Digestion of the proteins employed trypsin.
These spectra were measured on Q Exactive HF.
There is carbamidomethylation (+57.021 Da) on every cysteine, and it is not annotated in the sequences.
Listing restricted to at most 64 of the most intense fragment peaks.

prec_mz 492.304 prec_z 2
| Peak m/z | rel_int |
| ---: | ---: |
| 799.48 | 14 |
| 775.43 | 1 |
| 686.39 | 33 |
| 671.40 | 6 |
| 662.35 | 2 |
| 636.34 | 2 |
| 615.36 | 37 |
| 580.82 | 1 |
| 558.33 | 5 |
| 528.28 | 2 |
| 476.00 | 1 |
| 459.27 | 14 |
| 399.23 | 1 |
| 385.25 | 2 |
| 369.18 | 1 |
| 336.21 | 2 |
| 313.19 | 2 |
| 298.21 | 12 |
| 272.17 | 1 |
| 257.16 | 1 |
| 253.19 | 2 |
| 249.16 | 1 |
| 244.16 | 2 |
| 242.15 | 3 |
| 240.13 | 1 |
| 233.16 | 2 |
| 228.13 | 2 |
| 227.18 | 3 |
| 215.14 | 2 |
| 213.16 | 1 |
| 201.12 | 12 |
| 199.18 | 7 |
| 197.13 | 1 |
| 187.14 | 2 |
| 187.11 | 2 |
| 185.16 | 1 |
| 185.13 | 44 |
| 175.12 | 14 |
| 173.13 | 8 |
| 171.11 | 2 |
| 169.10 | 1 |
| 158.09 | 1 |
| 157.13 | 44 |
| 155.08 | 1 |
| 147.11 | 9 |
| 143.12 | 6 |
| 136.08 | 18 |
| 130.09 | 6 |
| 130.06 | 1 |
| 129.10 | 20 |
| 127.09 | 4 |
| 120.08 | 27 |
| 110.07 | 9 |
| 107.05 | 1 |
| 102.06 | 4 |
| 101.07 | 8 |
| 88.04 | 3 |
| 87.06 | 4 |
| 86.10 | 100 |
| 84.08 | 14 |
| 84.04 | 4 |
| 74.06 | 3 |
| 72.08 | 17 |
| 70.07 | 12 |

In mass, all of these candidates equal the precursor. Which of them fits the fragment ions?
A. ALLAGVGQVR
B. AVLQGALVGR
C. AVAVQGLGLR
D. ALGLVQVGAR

Answer: A, ALLAGVGQVR. b and y ions that find a matching peak: 8 for A, 2 for B, 3 for C and 4 for D.

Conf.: 0.99
Peak identities: 175.12 y1, 459.27 y4, 558.33 y5, 615.36 y6, 686.39 y7, 799.48 y8, 185.13 b2, 298.21 b3, 158.09 y1-17, 257.16 y2-17, 157.13 a2, 199.18 internal LL-28, 227.18 internal LL, 228.13 internal QV, 242.15 internal LAG, 72.08 imm(V), 84.04 imm(Q-17), 86.10 imm(L/I), 101.07 imm(Q)